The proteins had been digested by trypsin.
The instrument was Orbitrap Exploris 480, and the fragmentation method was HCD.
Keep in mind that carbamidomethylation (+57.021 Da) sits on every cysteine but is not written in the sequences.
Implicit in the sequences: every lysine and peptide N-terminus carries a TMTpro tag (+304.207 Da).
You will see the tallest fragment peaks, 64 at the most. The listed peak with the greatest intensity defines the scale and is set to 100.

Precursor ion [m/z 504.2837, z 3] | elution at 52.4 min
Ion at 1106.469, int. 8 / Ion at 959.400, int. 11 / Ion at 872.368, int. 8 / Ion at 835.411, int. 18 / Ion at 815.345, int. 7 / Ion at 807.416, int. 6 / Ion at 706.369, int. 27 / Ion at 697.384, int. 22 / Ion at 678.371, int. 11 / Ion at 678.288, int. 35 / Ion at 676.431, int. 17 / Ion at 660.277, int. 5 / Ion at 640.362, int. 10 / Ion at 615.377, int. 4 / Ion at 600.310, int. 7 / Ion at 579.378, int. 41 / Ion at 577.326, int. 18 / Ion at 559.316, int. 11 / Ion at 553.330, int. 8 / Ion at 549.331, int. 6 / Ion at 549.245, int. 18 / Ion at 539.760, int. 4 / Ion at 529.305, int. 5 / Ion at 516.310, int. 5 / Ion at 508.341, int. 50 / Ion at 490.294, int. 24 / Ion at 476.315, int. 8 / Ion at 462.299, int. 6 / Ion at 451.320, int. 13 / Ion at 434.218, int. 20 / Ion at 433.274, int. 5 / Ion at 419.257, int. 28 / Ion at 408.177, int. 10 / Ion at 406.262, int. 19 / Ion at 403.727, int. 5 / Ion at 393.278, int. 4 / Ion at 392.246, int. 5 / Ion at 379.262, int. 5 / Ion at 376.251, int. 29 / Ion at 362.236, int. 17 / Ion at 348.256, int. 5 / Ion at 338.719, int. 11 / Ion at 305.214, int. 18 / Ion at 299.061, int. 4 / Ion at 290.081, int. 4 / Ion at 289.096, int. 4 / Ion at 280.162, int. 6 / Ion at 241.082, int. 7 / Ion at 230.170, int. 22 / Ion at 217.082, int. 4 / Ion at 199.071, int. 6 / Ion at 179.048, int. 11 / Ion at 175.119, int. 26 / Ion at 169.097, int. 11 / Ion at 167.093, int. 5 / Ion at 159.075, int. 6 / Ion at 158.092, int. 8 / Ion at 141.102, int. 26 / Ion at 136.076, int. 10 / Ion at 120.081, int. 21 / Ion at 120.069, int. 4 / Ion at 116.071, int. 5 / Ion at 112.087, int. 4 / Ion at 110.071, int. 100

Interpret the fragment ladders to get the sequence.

Neutral mass 1509.829 Da (precursor m/z 504.2837, 3+).

From a start of water plus a proton (19.018), the y ions read from the C-terminal end:
y1 451.320: +432.302 = K(+304.21)
y2 508.341: +57.021 = G
y3 579.378: +71.037 = A
y4 676.431: +97.053 = P
How far from the last y ion to MH+? 834.41 = a stretch that the mass alone does not identify

b series read N-terminus first; origin at a proton (1.007):
b1 362.236: +361.229 = G with the terminal +304.21
b2 490.294: +128.058 = Q
b3 577.326: +87.032 = S
b4 706.369: +129.043 = E
b5 835.411: +129.042 = E

The match is the peptide GQSEEPAGK. Its calculated mass is 1509.828 Da.

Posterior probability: 0.99
Interpreted peaks: intact tag = 305.214, y4++ = 338.719, b1 = 362.236, y1 = 451.320, a2 = 462.299, b2 = 490.294, y2 = 508.341, a3 = 549.331, b3-H2O = 559.316, b3 = 577.326, y3 = 579.378, y4 = 676.431, a4 = 678.371, b4 = 706.369, a5 = 807.416, b5 = 835.411
Another precursor seems to contribute: TFSGHEDCVR (3+), giving y1 = 175.119, y3 = 434.218, y4 = 549.245, b2 = 553.330, b3 = 640.362, y5 = 678.288, b4 = 697.384, y6 = 815.345, y7 = 872.368, y8 = 959.400, y9 = 1106.469